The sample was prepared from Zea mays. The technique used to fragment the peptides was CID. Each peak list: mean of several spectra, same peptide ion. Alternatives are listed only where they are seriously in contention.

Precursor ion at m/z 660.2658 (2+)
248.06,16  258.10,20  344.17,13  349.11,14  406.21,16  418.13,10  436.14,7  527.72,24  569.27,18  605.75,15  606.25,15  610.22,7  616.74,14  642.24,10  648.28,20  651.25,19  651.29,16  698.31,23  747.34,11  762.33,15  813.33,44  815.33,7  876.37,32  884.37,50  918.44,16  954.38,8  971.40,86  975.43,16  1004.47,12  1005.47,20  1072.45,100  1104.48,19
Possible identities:
1. SC(+57.02)TSADEYMQK - 99%
Mods: carbamidomethylation on C2
Monoisotopic mass: 1318.5170 Da
Intensity explained: 63%
Protein match: Bifunctional aspartokinase/homoserine dehydrogenase 1, chloroplastic (AKHSDH1, P49079)
Protein positions: 809-819
Organism: Zea mays
Order taken from the database: M9-K11
Matched peaks: y9 1072.45; y8 971.40; y7 884.37; y6 813.33; y9-H2O++ 527.72; y5 698.31; parent-H2O++ 651.25; y4 569.27; y3 406.21; b2 248.06; b3 349.11; y10++ 616.74; b4-H2O 418.13; y8-NH3 954.38; b4 436.14